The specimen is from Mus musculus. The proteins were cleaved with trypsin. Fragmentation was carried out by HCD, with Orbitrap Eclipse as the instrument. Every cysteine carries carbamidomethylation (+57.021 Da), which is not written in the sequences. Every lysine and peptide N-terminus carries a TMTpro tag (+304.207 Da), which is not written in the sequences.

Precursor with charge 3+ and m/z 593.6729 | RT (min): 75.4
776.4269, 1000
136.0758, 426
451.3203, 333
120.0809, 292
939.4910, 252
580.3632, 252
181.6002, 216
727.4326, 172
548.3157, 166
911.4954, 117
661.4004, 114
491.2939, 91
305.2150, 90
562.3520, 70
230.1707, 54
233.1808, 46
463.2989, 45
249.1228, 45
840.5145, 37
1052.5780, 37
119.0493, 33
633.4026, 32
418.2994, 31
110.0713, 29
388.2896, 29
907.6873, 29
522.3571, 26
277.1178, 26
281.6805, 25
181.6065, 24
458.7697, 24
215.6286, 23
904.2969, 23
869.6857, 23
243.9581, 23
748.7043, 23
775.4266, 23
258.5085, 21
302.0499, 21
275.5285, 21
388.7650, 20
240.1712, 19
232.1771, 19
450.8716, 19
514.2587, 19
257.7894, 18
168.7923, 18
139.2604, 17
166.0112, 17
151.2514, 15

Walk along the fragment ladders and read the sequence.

The precursor ion (m/z 593.6729, charge 3+) has a neutral mass of 1777.997 Da.

Reading the y ions from the C-terminus, with water plus a proton (19.018) as the start:
y1 451.3203: +432.3025 = K(+304.21)
y2 580.3632: +129.0429 = E
y3 727.4326: +147.0694 = F
y4 840.5145: +113.0819 = L/I
Gap between the last y ion and the whole peptide (MH+): 938.49 = an unresolved gap

The b series is read from the N-terminus and starts from a proton (1.007):
b1 491.2939: +490.2866 = W with the terminal +304.21
b2 548.3157: +57.0218 = G
b3 661.4004: +113.0847 = L/I
b4 776.4269: +115.0265 = D
b5 939.4910: +163.0641 = Y
b6 1052.5780: +113.0870 = L/I
Remaining mass between the last b ion and MH+ - H2O: 708.42 = an unresolved gap

The peptide matched here is WGLDYLFEK; its mass is calculated as 1777.990 Da. Note that the steps do not separate L from I.

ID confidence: confident
Peak labels: imm(F) (120.08), imm(Y) (136.08), int. FE-CO (249.12), int. FE (277.12), y2-H2O^2+ (281.68), cleaved tag (305.22), y1 (451.32), a1 (463.30), b1 (491.29), b2 (548.32), y2-H2O (562.35), y2 (580.36), a3 (633.40), b3 (661.40), y3 (727.43), b4 (776.43), y4 (840.51), a5 (911.50), b5 (939.49), b6 (1052.58)